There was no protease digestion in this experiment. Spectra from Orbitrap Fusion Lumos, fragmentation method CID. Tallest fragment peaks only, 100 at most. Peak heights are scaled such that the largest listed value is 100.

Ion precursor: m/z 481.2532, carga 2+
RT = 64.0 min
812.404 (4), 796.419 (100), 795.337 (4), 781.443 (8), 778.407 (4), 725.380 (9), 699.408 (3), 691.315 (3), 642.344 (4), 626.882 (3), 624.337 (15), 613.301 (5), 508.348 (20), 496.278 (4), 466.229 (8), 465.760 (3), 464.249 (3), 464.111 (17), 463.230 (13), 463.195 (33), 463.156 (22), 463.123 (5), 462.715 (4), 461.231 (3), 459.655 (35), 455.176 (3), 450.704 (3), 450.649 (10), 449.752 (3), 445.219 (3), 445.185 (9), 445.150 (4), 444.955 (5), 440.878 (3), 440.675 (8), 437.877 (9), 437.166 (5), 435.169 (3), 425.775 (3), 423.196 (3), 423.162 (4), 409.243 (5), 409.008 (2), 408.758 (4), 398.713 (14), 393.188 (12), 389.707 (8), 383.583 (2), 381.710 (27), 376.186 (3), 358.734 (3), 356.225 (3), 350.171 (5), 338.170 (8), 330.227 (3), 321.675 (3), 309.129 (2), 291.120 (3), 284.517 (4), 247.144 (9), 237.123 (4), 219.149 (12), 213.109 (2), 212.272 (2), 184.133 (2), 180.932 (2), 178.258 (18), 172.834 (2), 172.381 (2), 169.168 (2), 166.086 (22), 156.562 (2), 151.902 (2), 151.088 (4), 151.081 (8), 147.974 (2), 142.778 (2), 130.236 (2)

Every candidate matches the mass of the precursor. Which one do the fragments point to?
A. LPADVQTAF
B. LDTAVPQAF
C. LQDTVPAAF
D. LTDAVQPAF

A; LPADVQTAF.

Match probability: 99%
Assigned peaks:
mz,ion
166.086,y1
237.123,y2
338.170,y3
466.229,y4
496.278,b5
624.337,b6
725.380,b7
778.407,b8-18
796.419,b8